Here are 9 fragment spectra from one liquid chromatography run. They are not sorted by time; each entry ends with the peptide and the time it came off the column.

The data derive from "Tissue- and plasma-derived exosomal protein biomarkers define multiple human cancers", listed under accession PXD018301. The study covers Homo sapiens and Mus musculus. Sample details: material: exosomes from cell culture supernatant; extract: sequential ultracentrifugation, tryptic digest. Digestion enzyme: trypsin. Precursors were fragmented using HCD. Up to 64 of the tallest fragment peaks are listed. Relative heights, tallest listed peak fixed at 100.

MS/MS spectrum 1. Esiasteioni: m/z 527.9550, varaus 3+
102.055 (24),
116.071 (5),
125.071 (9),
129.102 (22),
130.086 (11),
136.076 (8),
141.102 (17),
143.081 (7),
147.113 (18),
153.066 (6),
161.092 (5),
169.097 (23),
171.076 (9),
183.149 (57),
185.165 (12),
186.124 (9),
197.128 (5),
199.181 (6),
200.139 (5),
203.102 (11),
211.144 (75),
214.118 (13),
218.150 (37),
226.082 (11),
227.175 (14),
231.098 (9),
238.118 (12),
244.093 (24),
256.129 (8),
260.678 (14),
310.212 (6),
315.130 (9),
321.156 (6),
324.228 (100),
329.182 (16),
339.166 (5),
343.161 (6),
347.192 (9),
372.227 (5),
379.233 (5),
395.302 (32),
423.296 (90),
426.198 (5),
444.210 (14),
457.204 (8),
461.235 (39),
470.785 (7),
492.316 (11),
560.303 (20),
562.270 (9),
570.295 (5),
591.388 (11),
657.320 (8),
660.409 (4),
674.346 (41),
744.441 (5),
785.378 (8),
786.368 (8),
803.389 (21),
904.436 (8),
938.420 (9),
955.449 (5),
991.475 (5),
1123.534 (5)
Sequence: PLLVPASTENVNEAK - 99%
Fragment matches: 324.228 b3; 423.296 b4; 211.144 b2; 183.149 a2; 674.346 y6; 461.235 y4; 218.150 y2; 395.302 a4; 102.055 imm E; 244.093 internal EN; 169.097 internal PA; 129.102 y1-H2O; 803.389 y7; 560.303 y5; 147.113 y1; 141.102 internal PA-CO; 329.182 y3-H2O; 444.210 y4-NH3; 227.175 internal LL; 214.118 internal NV; 238.118 internal PAS-H2O; 226.082 internal EN-H2O; 591.388 b6; 130.086 y1-NH3; 203.102 internal TE-CO; 186.124 internal NV-CO; 315.130 internal NEA; 347.192 y3; 231.098 internal TE; 904.436 y8; 786.368 y7-NH3; 785.378 y7-H2O; 256.129 internal PAS; 657.320 y6-NH3; 457.204 internal ENVN; 199.181 internal LL-CO; 310.212 internal LVP; 343.161 internal ENV; 200.139 y2-H2O; 197.128 internal VP; 991.475 y9; 660.409 b7-H2O
RT: 69.8 min

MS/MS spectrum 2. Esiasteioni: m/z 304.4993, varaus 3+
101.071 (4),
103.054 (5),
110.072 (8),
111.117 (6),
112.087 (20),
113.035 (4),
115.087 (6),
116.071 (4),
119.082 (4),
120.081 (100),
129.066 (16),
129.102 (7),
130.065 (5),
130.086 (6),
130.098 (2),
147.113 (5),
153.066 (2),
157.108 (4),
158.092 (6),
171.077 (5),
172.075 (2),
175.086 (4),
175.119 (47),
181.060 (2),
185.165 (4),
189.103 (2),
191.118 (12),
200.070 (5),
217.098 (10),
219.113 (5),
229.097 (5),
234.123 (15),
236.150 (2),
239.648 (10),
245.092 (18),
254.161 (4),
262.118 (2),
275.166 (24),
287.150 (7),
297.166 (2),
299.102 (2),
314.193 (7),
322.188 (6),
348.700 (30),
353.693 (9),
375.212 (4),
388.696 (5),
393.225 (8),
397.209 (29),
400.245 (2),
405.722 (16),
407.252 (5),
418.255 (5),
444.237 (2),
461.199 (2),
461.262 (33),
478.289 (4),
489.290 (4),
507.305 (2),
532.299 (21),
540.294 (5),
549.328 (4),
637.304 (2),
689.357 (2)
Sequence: TNFAFRR - 99%
Fragment matches: 120.081 imm F; 175.119 y1; 461.262 y3-NH3; 348.700 y5(2+); 397.209 y6-NH3(2+); 275.166 y4(2+); 532.299 y4-NH3; 112.087 imm R-NH3; 405.722 y6(2+); 234.123 internal NF-CO; 191.118 internal FA-CO; 239.648 y3(2+); 314.193 y2-NH3; 158.092 y1-NH3; 219.113 internal FA; 157.108 y1-H2O; 549.328 y4; 375.212 internal AFR; 478.289 y3; 262.118 internal NF
RT: 46.9 min

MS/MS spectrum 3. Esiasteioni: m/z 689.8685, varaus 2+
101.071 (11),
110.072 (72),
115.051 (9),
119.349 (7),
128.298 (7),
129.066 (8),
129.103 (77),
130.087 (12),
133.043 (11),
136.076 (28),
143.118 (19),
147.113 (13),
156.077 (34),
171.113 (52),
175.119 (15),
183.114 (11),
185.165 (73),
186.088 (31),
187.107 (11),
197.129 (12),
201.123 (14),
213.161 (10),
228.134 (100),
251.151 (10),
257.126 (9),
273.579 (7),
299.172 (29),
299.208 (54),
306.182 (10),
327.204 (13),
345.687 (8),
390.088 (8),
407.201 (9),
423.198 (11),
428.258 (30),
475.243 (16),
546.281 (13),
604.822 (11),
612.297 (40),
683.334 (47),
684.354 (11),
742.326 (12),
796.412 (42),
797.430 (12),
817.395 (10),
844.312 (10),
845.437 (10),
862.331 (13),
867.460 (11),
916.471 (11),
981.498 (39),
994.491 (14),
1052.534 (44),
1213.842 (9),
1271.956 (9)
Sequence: VAGVANALAHRYH - 99%
Fragment matches: 228.134 b3; 110.072 imm H; 299.208 a4; 171.113 b2; 683.334 y5; 1052.534 y9; 796.412 y6; 612.297 y4; 981.498 y8; 156.077 y1; 186.088 internal AN; 299.172 internal NAL; 136.076 imm Y; 143.118 a2; 475.243 y3; 327.204 b4; 101.071 internal AG-CO; 867.460 y7; 604.822 y11(2+); 257.126 internal ANA; 129.066 internal AG
RT: 61.1 min

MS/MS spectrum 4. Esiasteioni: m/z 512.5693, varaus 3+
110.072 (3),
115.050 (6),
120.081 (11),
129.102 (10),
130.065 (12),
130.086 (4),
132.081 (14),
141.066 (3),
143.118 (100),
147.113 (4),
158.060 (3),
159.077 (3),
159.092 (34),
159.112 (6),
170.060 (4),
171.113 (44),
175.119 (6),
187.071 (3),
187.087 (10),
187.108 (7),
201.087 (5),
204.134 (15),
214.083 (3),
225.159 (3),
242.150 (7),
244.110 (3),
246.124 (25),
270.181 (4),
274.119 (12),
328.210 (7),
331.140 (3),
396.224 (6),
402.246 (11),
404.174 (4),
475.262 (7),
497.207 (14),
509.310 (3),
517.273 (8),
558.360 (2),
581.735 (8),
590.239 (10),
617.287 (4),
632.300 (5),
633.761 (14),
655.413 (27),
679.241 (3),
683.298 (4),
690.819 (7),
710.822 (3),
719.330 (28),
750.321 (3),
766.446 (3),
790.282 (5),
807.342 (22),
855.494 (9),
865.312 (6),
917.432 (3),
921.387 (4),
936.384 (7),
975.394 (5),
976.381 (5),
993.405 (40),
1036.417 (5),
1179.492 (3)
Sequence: GIVSWGEGC(cam)DRDGK - 99%
Fragment matches: 143.118 a2; 171.113 b2; 993.405 y9; 159.092 imm W; 246.124 internal SW-CO; 807.342 y7; 204.134 y2; 497.207 y9(2+); 633.761 y11(2+); 274.119 internal SW; 129.102 y1-H2O; 581.735 y10-NH3(2+); 475.262 y4; 936.384 y8; 187.108 y2-NH3; 976.381 y9-NH3; 975.394 y9-H2O; 270.181 b3; 683.298 y12(2+); 147.113 y1; 130.086 y1-NH3; 404.174 y7(2+); 750.321 y6; 1179.492 y10; 159.077 internal GE-CO; 331.140 internal SWG; 187.071 internal GE; 244.110 internal WG
RT: 60.5 min

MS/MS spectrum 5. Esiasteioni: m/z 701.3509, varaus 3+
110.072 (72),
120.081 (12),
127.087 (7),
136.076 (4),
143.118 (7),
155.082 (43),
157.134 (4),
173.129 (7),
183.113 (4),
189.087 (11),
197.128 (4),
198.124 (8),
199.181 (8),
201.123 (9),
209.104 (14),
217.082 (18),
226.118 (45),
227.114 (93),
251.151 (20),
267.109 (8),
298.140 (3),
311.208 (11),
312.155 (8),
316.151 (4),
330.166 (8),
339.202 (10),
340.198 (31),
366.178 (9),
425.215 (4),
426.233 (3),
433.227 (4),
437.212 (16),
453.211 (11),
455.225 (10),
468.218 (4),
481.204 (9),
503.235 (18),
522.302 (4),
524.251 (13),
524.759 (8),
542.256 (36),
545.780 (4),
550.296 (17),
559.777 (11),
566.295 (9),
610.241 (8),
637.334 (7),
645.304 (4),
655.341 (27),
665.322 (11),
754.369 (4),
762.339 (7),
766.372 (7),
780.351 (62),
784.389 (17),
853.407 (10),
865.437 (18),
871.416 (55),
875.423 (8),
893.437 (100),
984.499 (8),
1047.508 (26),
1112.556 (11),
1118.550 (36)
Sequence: AVEHLDDLPGALSELSDLHA - 99%
Fragment matches: 893.437 b8; 227.114 y2; 110.072 imm H; 780.351 b7; 871.416 y8; 226.118 internal PGA; 155.082 internal PG; 542.256 y5; 1118.550 b11; 340.198 y3; 655.341 y6; 1047.508 b10; 251.151 internal HL; 217.082 internal SE; 865.437 a8; 784.389 y7; 550.296 b5; 437.212 b4; 209.104 y2-H2O; 189.087 internal SE-CO; 559.777 b11(2+); 1112.556 y11; 665.322 b6; 453.211 internal SDLH; 853.407 y8-H2O; 455.225 y4; 339.202 internal LPGA; 201.123 internal LS; 366.178 internal VEH; 481.204 internal HLDD; 312.155 internal LSE-H2O; 984.499 y9; 330.166 internal LSE; 875.423 b8-H2O; 267.109 internal EH; 762.339 b7-H2O; 173.129 internal LS-CO; 127.087 internal PG-CO; 766.372 y7-H2O; 637.334 y6-H2O; 143.118 a2; 316.151 internal LSD; 522.302 a5; 183.113 internal LS-H2O; 298.140 internal LSD-H2O; 426.233 internal PGALS
RT: 117.1 min

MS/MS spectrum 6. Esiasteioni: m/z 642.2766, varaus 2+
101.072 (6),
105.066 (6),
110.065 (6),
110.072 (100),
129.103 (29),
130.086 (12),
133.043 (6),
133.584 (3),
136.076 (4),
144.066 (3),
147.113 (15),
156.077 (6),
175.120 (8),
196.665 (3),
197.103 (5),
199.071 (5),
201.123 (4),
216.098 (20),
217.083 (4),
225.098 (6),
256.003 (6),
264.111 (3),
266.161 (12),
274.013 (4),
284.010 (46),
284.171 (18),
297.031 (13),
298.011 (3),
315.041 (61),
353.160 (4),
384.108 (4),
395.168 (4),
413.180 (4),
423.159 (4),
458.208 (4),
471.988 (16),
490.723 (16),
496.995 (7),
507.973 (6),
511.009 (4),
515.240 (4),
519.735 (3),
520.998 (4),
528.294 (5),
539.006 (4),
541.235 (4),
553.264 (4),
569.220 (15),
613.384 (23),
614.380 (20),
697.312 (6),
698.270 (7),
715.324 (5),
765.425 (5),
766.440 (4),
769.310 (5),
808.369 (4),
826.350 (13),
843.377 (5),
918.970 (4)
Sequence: DTSHQEAAC(cam)HK - 99%
Fragment matches: 110.072 imm H; 129.103 y1-H2O; 284.171 y2; 490.723 y8(2+); 147.113 y1; 826.350 y7-NH3; 130.086 y1-NH3; 266.161 y2-H2O; 698.270 b6; 697.312 y6-H2O; 101.072 imm Q; 133.043 imm C(cam); 769.310 b7; 715.324 y6; 843.377 y7; 199.071 b2-H2O; 515.240 y4; 423.159 b4-H2O; 217.083 b2; 395.168 internal HQE
RT: 41.7 min

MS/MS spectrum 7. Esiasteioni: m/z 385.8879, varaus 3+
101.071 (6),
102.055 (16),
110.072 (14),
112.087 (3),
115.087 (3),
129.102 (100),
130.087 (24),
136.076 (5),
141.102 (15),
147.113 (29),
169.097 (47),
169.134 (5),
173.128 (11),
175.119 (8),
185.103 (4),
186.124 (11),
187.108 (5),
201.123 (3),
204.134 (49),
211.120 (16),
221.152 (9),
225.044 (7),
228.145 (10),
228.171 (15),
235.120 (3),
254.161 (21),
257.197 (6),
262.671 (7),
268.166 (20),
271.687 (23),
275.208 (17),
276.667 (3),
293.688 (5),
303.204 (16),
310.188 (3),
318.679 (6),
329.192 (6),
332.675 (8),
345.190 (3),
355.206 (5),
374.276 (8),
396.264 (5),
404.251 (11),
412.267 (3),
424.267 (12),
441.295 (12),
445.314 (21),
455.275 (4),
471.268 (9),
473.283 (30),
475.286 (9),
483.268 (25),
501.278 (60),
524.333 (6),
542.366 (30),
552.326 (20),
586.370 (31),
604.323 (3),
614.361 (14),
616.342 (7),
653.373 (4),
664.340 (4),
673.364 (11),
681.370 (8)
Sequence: PRLGQEATVGK - 99%
Fragment matches: 129.102 y1-H2O; 204.134 y2; 147.113 y1; 130.087 y1-NH3; 254.161 b2; 552.326 b5; 303.204 y3; 102.055 imm E; 424.267 b4; 404.251 y4; 186.124 y2-H2O; 475.286 y5; 681.370 b6; 175.119 b3-H2O(2+); 332.675 b6-NH3(2+); 524.333 a5; 101.071 imm Q; 187.108 y2-NH3; 455.275 internal RLGQ; 653.373 a6; 664.340 b6-NH3; 276.667 b5(2+); 112.087 imm R-NH3
RT: 36.5 min

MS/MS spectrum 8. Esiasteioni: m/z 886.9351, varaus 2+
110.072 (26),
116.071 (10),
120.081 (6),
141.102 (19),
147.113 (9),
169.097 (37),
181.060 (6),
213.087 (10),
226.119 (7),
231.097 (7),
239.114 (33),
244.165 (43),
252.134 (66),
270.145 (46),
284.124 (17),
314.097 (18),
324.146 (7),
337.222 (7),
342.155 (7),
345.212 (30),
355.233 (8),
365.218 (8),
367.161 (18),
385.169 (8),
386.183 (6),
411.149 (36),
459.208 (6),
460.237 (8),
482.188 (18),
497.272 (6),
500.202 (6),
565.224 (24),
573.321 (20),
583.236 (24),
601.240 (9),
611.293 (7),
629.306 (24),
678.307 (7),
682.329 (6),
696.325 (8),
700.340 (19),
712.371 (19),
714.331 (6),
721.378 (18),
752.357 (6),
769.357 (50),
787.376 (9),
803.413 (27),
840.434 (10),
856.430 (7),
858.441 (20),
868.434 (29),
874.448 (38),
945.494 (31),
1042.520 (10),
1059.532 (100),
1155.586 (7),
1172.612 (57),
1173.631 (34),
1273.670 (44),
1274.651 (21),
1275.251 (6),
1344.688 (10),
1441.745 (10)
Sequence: ESN(deam)PATINAATELDTPK - 95%
Fragment matches: 1059.532 y10; 252.134 internal PAT-H2O; 1172.612 y11; 270.145 internal PAT; 1273.670 y12; 244.165 y2; 874.448 y8; 169.097 internal PA; 411.149 b4-H2O; 945.494 y9; 345.212 y3; 803.413 y7; 583.236 b6-H2O; 573.321 y5; 141.102 internal PA-CO; 712.371 y14-H2O(2+); 721.378 y14(2+); 314.097 b3-H2O; 482.188 b5-H2O; 284.124 internal N(deam)PA; 213.087 internal N(deam)P; 1441.745 y14; 1042.520 y10-NH3; 1344.688 y13; 601.240 b6; 147.113 y1; 696.325 b7-H2O; 385.169 internal N(deam)PAT; 460.237 y4; 856.430 y8-H2O; 1155.586 y11-NH3; 231.097 internal TE; 500.202 b5; 714.331 b7; 497.272 internal PATIN; 459.208 internal TELD
RT: 72.5 min

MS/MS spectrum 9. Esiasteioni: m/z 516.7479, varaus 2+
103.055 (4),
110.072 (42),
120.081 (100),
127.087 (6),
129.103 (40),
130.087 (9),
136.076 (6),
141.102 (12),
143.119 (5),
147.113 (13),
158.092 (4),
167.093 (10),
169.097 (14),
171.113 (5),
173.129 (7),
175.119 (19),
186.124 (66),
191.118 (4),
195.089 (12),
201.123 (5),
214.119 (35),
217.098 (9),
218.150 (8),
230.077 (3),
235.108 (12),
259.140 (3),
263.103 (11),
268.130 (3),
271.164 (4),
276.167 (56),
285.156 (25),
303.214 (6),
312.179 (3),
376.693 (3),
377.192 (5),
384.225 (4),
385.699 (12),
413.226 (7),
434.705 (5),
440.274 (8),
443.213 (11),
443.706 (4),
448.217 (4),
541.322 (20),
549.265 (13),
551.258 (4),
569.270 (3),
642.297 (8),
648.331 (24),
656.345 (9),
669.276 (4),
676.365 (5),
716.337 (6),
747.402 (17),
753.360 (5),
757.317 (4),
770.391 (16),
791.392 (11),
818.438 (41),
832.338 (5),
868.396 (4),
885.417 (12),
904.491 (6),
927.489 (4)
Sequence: FDNDTHRK - 99%
Fragment matches: 120.081 imm F; 110.072 imm H; 129.103 y1-H2O; 541.322 y4; 770.391 y6; 147.113 y1; 235.108 a2; 385.699 y6(2+); 885.417 y7; 263.103 b2; 443.213 y7(2+); 656.345 y5; 130.087 y1-NH3; 440.274 y3; 303.214 y2; 753.360 y6-NH3; 868.396 y7-NH3; 271.164 y4(2+); 376.693 y6-H2O(2+)
RT: 41.4 min